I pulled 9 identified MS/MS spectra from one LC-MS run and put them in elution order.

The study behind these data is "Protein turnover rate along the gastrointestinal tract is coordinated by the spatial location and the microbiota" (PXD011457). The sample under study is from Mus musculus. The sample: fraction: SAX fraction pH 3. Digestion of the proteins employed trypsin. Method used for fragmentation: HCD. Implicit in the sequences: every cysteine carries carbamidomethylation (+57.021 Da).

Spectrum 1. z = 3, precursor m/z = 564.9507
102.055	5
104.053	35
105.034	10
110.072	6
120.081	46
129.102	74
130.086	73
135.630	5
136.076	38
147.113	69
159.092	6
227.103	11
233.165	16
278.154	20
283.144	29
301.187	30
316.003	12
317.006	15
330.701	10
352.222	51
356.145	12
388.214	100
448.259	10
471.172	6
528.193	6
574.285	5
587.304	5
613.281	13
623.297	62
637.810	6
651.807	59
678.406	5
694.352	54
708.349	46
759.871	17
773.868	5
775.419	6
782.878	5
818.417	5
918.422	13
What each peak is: 147.113 = y_1, 278.154 = y_2, 448.259 = y_4, 918.422 = y_8, 330.701 = b_5^2, 775.419 = b_6, 388.214 = b_6^2, 623.297 = b_10^2, 651.807 = b_11^2, 708.349 = b_12^2, 773.868 = b_13^2, 129.102 = y_1-H2O, 130.086 = y_1-NH3, 233.165 = a_2, 227.103 = internal-PE, 356.145 = internal-PEE, 471.172 = internal-DPEE, 528.193 = internal-PEEDG, 102.055 = imm(E), 104.053 = imm(M), 120.081 = imm(F)
Rank 1: LFSRRDPEEDGLMK (confidence 90%)

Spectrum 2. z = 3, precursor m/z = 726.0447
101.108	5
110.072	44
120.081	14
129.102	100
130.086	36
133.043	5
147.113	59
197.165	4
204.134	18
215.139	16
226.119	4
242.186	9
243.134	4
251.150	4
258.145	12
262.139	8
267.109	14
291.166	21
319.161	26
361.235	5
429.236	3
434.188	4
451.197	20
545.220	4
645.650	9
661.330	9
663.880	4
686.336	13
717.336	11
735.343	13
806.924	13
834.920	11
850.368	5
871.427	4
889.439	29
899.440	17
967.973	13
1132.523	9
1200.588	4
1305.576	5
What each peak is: 147.113 = y_1, 204.134 = y_2, 291.166 = y_3, 451.197 = y_4, 735.343 = y_7, 850.368 = y_8, 834.920 = y_15^2, 899.440 = y_16^2, 967.973 = y_17^2, 645.650 = y_17^3, 242.186 = b_2, 663.880 = b_11^2, 806.924 = b_14^2, 129.102 = y_1-H2O, 130.086 = y_1-NH3, 717.336 = y_7-H2O, 361.235 = b_3-H2O, 101.108 = a_1, 215.139 = internal-IT, 251.150 = internal-LH, 267.109 = internal-HE, 429.236 = internal-ITVD, 110.072 = imm(H), 133.043 = imm(C(cam))
Rank 1: KLHEYSRVITVDGNICSGK (confidence 99%)
Probably co-isolated: EIFRDLDQDGDK (2+), giving 243.134 = b_2, 262.139 = y_2, 319.161 = y_3, 434.188 = y_4, 661.330 = b_5, 889.439 = b_7, 1132.523 = b_9

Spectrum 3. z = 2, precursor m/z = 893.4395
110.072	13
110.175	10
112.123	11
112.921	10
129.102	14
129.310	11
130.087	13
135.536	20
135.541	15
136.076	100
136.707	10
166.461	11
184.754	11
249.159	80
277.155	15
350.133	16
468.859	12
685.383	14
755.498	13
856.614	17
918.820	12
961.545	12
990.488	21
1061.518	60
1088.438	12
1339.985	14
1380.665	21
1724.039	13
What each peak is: 990.488 = y_8, 1061.518 = y_9, 1380.665 = y_12, 277.155 = b_2, 129.102 = y_1-H2O, 130.087 = y_1-NH3, 249.159 = a_2, 350.133 = internal-EGY, 136.076 = imm(Y)
Rank 1: YLEGYVATLNRDDEK (confidence 90%)

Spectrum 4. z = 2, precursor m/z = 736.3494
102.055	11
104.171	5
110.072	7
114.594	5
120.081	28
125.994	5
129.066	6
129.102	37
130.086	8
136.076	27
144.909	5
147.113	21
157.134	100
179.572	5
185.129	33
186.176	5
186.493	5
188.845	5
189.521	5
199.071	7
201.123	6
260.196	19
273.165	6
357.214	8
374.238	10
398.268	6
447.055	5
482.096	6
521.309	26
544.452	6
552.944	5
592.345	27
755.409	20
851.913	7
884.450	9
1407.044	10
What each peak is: 147.113 = y_1, 260.196 = y_2, 374.238 = y_3, 521.309 = y_4, 592.345 = y_5, 755.409 = y_6, 884.450 = y_7, 185.129 = b_2, 129.102 = y_1-H2O, 130.086 = y_1-NH3, 357.214 = y_3-NH3, 157.134 = a_2, 102.055 = imm(E), 120.081 = imm(F), 136.076 = imm(Y)
Rank 1: AIENCEYAFNLK (confidence 99%)

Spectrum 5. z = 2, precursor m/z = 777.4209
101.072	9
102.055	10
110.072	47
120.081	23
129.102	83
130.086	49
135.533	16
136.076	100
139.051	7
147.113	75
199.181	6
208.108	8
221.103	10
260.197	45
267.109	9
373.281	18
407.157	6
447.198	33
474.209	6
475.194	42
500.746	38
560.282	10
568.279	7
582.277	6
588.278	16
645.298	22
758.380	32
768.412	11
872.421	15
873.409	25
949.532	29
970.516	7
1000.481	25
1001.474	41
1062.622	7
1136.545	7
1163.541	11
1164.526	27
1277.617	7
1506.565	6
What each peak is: 147.113 = y_1, 260.197 = y_2, 373.281 = y_3, 949.532 = y_8, 1062.622 = y_9, 129.102 = y_1-H2O, 130.086 = y_1-NH3, 208.108 = b_2-H2O, 474.209 = b_4-H2O, 475.194 = b_4-NH3, 588.278 = b_5-NH3, 645.298 = b_6-NH3, 758.380 = b_7-NH3, 872.421 = b_8-H2O, 873.409 = b_8-NH3, 1000.481 = b_9-H2O, 1001.474 = b_9-NH3, 500.746 = b_9-H2O^2, 1163.541 = b_10-H2O, 1164.526 = b_10-NH3, 582.277 = b_10-H2O^2, 1277.617 = b_11-NH3, 101.072 = a_1, 768.412 = precursor-H2O^2, 267.109 = internal-EH, 407.157 = internal-DQY, 102.055 = imm(E), 110.072 = imm(H), 136.076 = imm(Y)
Rank 1: QPEHLGLDQYIIK (confidence 90%)

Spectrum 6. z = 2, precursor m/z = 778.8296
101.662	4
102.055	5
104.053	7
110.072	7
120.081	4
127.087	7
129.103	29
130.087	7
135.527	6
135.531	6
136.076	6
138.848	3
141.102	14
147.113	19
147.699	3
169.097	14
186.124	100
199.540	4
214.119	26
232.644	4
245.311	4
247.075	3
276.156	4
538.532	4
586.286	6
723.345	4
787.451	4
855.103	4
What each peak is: 147.113 = y_1, 276.156 = y_2, 586.286 = y_4, 723.345 = y_5, 214.119 = b_2, 129.103 = y_1-H2O, 130.087 = y_1-NH3, 186.124 = a_2, 247.075 = internal-MD, 102.055 = imm(E), 104.053 = imm(M), 110.072 = imm(H), 120.081 = imm(F), 136.076 = imm(Y)
Rank 1: NVMDEMNHFYEK (confidence 90%)

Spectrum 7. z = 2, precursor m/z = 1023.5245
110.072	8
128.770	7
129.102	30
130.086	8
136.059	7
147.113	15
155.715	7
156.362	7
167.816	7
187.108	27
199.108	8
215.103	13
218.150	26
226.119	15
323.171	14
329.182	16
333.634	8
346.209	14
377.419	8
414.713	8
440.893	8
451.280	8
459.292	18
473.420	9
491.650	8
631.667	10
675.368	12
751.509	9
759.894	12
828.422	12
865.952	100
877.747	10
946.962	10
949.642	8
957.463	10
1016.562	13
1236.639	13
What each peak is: 147.113 = y_1, 218.150 = y_2, 346.209 = y_3, 459.292 = y_4, 675.368 = y_6, 1016.562 = y_9, 1236.639 = y_11, 865.952 = y_16^2, 215.103 = b_2, 129.102 = y_1-H2O, 130.086 = y_1-NH3, 329.182 = y_3-NH3, 759.894 = y_14-H2O^2, 187.108 = a_2, 199.108 = internal-TP, 226.119 = internal-PQ, 323.171 = internal-PPQ
Rank 1: DVTPPQTAGYIEVTDLQAK (confidence 99%)

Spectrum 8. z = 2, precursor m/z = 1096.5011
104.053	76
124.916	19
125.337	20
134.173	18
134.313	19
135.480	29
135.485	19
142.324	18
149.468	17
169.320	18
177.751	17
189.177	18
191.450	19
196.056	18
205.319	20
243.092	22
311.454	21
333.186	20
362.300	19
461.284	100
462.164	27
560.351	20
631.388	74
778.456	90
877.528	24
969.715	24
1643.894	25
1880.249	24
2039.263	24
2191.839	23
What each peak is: 461.284 = y_4, 560.351 = y_5, 631.388 = y_6, 778.456 = y_7, 877.528 = y_8, 462.164 = internal-TMND, 104.053 = imm(M)
Rank 1: VTMNDEDMDTYVFAVGTRK (confidence 90%)

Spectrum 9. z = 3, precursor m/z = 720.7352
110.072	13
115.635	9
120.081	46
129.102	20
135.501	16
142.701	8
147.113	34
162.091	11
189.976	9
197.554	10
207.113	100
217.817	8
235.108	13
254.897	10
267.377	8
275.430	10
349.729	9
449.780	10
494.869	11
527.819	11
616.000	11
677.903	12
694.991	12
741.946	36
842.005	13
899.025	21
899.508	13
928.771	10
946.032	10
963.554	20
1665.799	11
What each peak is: 147.113 = y_1, 741.946 = y_13^2, 842.005 = y_15^2, 899.025 = y_16^2, 963.554 = y_17^2, 235.108 = b_2, 129.102 = y_1-H2O, 207.113 = a_2, 120.081 = imm(F)
Rank 1: SFENSLGINVPRSRFLPVK (confidence 90%)